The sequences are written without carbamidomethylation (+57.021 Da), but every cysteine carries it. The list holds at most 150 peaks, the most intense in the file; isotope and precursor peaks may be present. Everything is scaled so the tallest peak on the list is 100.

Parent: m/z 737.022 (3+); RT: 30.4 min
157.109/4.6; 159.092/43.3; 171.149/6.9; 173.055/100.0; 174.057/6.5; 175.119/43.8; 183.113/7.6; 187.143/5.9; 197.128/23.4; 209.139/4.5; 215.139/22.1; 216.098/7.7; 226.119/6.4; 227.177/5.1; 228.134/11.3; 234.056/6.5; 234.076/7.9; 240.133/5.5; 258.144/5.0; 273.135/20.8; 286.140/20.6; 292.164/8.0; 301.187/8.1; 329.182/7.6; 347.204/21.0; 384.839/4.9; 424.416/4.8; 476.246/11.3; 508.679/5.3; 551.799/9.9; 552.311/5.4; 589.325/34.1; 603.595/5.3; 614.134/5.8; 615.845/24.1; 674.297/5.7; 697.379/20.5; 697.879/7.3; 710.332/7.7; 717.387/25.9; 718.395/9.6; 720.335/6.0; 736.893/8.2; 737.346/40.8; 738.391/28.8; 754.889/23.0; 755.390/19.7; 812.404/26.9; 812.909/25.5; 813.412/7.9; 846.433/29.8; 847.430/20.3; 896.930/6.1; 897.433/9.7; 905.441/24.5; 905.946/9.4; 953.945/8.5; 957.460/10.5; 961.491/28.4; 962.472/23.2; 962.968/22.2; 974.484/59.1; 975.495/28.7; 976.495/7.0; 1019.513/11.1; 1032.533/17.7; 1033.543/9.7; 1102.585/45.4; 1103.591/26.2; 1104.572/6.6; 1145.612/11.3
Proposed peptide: (+43.01)-ELNWDDYKKQEQLETAR (99%)
Modifications: carbamylation on the N-terminus
Chemical formula: C95H145N27O34
Share of listed intensity explained: 70%
Backbone bonds with an ion: 15 of 16
Source protein: Glycerol-3-phosphate dehydrogenase, mitochondrial (GPD2, P43304)
Location: 580-596
Order not fixed by the main ion series: T15-A16
Marked peaks: y1-H2O = 157.109, imm W = 159.092, b1 = 173.055, b1 isotope = 174.057, y1 = 175.119, internal-LN = 228.134, a2 = 258.144, b2 = 286.140, internal-YK = 292.164, y3 = 347.204, y4 = 476.246, y9 2+ = 551.799, y5 = 589.325, y10 2+ = 615.845, y11 2+ = 697.379, y11 2+ isotope = 697.879, y6 = 717.387, y6 isotope = 718.395, y12 2+ = 754.889, y12 2+ isotope = 755.390, y13 2+ = 812.404, y13 2+ isotope = 812.909, y13 2+ 2nd isotope = 813.412, y7 = 846.433, y7 isotope = 847.430, y14-NH3 2+ = 896.930, y14-NH3 2+ isotope = 897.433, y14 2+ = 905.441, y14 2+ isotope = 905.946, y15-NH3 2+ = 953.945, y8-NH3 = 957.460, y15 2+ = 962.472, y15 2+ isotope = 962.968, y8 = 974.484, y8 isotope = 975.495, y8 2nd isotope = 976.495, y9 = 1102.585, y9 isotope = 1103.591

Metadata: Sample from Homo sapiens. The sample: material: lung tissue; clinical group: adjacent non-tumor lung; method: label-free LC-MS/MS, Q Exactive, basic reversed-phase fractionation; fraction: bRPLC fraction 07. Proteolysis: trypsin. Acquired with HCD fragmentation.